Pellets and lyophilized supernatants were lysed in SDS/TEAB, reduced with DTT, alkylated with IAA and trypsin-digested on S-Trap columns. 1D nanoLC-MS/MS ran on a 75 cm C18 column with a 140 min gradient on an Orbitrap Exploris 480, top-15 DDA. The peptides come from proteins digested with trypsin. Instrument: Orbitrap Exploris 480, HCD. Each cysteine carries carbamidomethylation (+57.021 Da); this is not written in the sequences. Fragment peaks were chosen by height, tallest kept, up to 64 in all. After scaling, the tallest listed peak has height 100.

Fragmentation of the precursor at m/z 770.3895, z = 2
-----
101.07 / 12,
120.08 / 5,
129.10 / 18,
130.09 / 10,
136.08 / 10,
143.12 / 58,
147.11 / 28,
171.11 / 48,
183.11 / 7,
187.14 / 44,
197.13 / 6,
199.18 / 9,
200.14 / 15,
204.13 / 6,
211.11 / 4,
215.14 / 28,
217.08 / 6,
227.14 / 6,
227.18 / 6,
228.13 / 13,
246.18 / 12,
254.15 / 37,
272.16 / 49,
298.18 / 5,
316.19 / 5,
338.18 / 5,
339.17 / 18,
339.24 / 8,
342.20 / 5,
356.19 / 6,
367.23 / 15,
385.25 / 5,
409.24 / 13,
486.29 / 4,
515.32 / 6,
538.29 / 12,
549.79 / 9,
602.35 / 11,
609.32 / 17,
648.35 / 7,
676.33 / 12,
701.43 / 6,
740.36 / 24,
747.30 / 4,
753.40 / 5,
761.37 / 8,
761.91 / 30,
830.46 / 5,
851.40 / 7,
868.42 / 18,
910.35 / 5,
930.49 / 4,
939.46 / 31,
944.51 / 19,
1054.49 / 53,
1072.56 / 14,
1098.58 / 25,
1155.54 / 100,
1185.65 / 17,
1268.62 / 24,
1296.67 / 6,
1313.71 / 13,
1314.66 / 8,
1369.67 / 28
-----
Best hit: AVTLTDAQMAEYVK (0.99)
Modified residues: none; Molecular formula: C67H110N16O23S; Theoretical neutral mass: 1538.7650 Da; Share of listed intensity explained: 70%
Labelled peaks: immonium Q = 101.07; y1-H2O = 129.10; y1-NH3 = 130.09; immonium Y = 136.08; a2 = 143.12; y1 = 147.11; b2 = 171.11; int. TL-CO = 187.14; int. TL-H2O = 197.13; int. TL = 215.14; int. TD = 217.08; y2 = 246.18; b3-H2O = 254.15; b3 = 272.16; int. TLT-H2O = 298.18; int. TLT = 316.19; b4-H2O = 367.23; b4 = 385.25; y3 = 409.24; b5 = 486.29; y4 = 538.29; y5 = 609.32; y12-H2O++ = 676.33; y6 = 740.36; y7-NH3 = 851.40; y7 = 868.42; y8 = 939.46; y9 = 1054.49; y10 = 1155.54; y11 = 1268.62; y12 = 1369.67
Likely co-fragmented peptide: QVQLQNEVNELVK (2+, m/z 770.92): b2 = 228.13; b3 = 356.19; y5 = 602.35; y7 = 830.46; y8 = 944.51; y9 = 1072.56; y10 = 1185.65; y11 = 1313.71